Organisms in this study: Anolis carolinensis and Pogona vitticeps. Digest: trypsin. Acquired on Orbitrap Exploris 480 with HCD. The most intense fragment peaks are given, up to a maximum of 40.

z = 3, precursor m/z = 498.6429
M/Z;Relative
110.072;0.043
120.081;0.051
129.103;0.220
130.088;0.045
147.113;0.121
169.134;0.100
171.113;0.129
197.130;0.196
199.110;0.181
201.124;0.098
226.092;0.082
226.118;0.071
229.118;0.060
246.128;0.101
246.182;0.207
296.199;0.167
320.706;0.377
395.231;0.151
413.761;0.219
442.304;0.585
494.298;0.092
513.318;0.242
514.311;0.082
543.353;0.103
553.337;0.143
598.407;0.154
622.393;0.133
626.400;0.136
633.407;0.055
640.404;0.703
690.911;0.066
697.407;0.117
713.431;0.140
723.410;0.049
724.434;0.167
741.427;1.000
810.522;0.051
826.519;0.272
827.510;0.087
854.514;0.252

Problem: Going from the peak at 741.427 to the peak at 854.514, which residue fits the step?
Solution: Here the gap is 113.087, a match for leucine or isoleucine (L/I) with its residue mass of 113.084.

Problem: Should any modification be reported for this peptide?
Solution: Negative.

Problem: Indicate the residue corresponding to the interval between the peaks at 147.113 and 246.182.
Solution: Observed 99.069, residue mass 99.068, matched to valine (V).

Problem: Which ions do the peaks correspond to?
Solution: 147.113 (y1 +K), 246.182 (y2 +V), 442.304 (y4 +PV), 543.353 (y5 +T), 640.404 (y6 +P), 320.706 (y6²⁺), 633.407 (y12²⁺), 690.911 (y13²⁺ +D), 229.118 (b2 +LD), 741.427 (b7), 854.514 (b8 +I), 129.103 (y1-H2O), 130.088 (y1-NH3), 622.393 (y6-H2O), 723.410 (b7-H2O), 201.124 (a2), 713.431 (a7), 826.519 (a8), 169.134 (int PV-CO), 171.113 (int GI), 197.130 (int PV), 199.110 (int PT), 296.199 (int PVV), 395.231 (int PTPV), 494.298 (int PTPVV)

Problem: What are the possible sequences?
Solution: {"LDVRVTGIPTPVVK": "very high"}

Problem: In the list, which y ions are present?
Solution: y1, y2, y4, y5, y6, y12 and y13.

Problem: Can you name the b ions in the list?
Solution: b2, b7 and b8.

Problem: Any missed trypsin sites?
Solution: 1 found, after R4.